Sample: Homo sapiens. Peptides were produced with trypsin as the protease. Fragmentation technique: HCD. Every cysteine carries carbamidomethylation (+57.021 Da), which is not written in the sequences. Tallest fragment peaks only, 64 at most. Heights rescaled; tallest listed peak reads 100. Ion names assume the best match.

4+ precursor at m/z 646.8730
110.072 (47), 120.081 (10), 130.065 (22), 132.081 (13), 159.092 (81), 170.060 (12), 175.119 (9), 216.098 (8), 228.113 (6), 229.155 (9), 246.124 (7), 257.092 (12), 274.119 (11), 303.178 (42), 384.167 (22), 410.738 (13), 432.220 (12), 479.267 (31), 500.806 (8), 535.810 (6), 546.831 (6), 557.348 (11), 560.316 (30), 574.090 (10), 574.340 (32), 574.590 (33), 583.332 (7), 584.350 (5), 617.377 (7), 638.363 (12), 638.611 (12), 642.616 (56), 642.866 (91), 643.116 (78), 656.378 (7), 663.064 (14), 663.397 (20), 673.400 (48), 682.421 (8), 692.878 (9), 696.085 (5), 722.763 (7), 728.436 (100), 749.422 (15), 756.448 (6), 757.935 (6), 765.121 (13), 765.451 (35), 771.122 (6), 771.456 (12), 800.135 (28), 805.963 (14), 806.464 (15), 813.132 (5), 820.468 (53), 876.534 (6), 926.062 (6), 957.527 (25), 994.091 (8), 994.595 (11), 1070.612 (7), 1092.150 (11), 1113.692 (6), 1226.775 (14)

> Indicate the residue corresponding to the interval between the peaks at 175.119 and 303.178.
The observed gap, 128.059, agrees with the residue mass of glutamine (Q), 128.059.

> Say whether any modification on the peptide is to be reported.
No, nothing to report.

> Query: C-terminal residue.
Arginine (R).

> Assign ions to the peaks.
| m/z | ion |
|---|---|
| 110.072 | Imm-H |
| 120.081 | Imm-F |
| 159.092 | Imm-W |
| 175.119 | y1 |
| 216.098 | SQ internal |
| 246.124 | a2 |
| 274.119 | b2 |
| 303.178 | y2 |
| 384.167 | b3-18 |
| 410.738 | y6^2+ |
| 432.220 | y3 |
| 479.267 | y7^2+ |
| 535.810 | y8^2+ |
| 560.316 | y4 |
| 584.350 | y15^3+ |
| 617.377 | y16^3+ |
| 642.616 | p-17^4+ |
| 642.866 | p-17^4+ isotope |
| 643.116 | p-17^4+ 2nd isotope |
| 656.378 | y11^2+ |
| 663.064 | y17^3+ |
| 663.397 | y17^3+ isotope |
| 673.400 | y5 |
| 692.878 | b13-17^2+ |
| 696.085 | y18^3+ |
| 728.436 | y19^3+ |
| 749.422 | b14-17^2+ |
| 757.935 | b14^2+ |
| 771.122 | y20^3+ |
| 771.456 | y20^3+ isotope |
| 800.135 | y21^3+ |
| 805.963 | b15-17^2+ |
| 806.464 | b15-17^2+ isotope |
| 820.468 | y6 |
| 957.527 | y7 |
| 994.091 | y17^2+ |
| 994.595 | y17^2+ isotope |
| 1070.612 | y8 |
| 1092.150 | y19^2+ |

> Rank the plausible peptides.
WSQPVHVARVLGALLHFLKEQR
Probability correct: 99%
Runners-up: none found

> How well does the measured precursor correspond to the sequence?
Taking 646.8710 as the calculated m/z, the error equals +3.0 ppm.

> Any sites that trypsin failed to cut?
The enzyme failed to cut after R9 and K19, giving a count of 2.